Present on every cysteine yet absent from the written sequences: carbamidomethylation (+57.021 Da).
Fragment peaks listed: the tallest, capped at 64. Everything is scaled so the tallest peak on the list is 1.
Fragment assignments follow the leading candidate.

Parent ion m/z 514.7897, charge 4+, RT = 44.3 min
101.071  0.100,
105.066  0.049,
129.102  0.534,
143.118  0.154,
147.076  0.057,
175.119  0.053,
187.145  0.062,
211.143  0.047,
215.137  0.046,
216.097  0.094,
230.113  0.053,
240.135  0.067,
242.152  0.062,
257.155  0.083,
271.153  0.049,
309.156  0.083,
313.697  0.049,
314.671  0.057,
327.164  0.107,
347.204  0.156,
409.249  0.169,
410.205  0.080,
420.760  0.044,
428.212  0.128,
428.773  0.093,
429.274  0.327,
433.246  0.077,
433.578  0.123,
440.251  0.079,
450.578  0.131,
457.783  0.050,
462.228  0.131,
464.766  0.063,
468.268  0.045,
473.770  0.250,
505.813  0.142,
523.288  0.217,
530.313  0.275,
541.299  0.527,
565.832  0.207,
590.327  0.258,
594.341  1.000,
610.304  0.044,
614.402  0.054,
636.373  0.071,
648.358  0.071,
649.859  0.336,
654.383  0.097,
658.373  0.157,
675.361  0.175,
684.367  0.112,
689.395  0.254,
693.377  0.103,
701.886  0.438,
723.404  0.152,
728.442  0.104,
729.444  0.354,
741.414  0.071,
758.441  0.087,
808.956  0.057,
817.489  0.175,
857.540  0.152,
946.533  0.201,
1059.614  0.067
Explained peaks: 175.119 y1+, 347.204 y3+, 462.228 y4+, 590.327 y5+, 689.395 y6+, 817.489 y7+, 409.249 y7++, 946.533 y8+, 473.770 y8++, 1059.614 y9+, 530.313 y9++, 565.832 y10++, 594.341 y11++, 658.373 y12++, 701.886 y13++, 808.956 y15++, 648.358 y18+++, 211.143 b2+, 440.251 b4+, 541.299 b5+, 654.383 b6+, 741.414 b7+, 464.766 y8-H2O++, 649.859 y12-NH3++, 693.377 y13-NH3++, 523.288 b5-H2O+, 636.373 b6-H2O+, 723.404 b7-H2O+, 187.145 TI-CO internal, 215.137 TI internal, 216.097 SQ internal, 230.113 TQ internal, 242.152 GAI internal, 309.156 PTQ-H2O internal, 327.164 PTQ internal, 428.212 PTQT internal, 101.071 immonium Q
Peptide matches:
- LPTQTISQGAIEKVKDATR [very high, 99%]
Mods: none
Theoretical neutral mass: 2055.1324 Da
Species: Homo sapiens
Neutral mass: 2055.130 Da
Order not shown by the fragments: T3-Q4, A17-T18

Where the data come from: Sample from Homo sapiens. MS/MS fragmentation: HCD.